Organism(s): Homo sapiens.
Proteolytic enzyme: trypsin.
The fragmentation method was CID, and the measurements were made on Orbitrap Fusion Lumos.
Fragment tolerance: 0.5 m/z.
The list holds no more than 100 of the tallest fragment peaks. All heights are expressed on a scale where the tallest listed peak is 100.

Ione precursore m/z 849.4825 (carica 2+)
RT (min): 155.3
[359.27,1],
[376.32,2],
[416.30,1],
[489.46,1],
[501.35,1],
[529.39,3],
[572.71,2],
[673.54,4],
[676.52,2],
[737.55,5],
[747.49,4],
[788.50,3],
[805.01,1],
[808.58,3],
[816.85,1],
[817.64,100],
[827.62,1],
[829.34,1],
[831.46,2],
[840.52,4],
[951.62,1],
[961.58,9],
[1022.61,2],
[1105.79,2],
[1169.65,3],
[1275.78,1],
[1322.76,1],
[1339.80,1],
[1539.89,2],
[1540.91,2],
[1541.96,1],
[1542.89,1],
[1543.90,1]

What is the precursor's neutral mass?
M = (m/z − 1.00728) × 2 = 1696.950 Da.

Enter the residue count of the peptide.
Its length is 11 residues.

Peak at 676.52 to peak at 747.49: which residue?
For a gap of 70.97, the match is alanine (A), with residue mass 71.04.

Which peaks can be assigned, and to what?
[(376.32, "y1 +K(+229.16)"), (489.46, "y2 +L"), (737.55, "y4 +TM(+15.99)"), (1169.65, "y8"), (416.30, "b2 +(+229.16)-EG"), (529.39, "b3 +I"), (676.52, "b4 +F"), (747.49, "b5 +A"), (961.58, "b7 +VD"), (501.35, "a3"), (840.52, "prec-H2O++")]

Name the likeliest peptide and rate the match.
(+229.16)-EGIFAVDTM(+15.99)LK(+229.16) 99%